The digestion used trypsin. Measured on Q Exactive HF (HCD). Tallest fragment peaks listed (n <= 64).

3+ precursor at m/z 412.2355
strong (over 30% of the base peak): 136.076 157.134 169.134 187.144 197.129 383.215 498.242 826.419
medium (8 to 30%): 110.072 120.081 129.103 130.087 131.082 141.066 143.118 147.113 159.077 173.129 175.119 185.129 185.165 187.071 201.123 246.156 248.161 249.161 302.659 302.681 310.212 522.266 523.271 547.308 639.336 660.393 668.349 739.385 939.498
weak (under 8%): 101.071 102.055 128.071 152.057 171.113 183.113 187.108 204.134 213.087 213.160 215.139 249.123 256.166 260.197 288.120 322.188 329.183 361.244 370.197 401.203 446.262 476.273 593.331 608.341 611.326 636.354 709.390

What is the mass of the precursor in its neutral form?
The m/z less the proton mass (1.00728), all multiplied by 3, is 1233.685 Da.

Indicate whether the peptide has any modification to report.
No modification to report.

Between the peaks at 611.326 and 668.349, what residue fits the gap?
Subtraction gives 57.023, which matches the residue mass of glycine (G) (57.021).

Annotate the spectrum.
mz,ion
169.134,a2
197.129,b2
826.419,y8
383.215,y3
498.242,y4
668.349,y6
739.385,y7
110.072,H immonium
175.119,y1
246.156,y2
939.498,y9
310.212,int. PVL
611.326,y5
329.183,int. LSAG
370.197,y7^2+

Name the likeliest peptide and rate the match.
VPVLSAGIDHAR [almost certain]

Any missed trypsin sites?
It has none.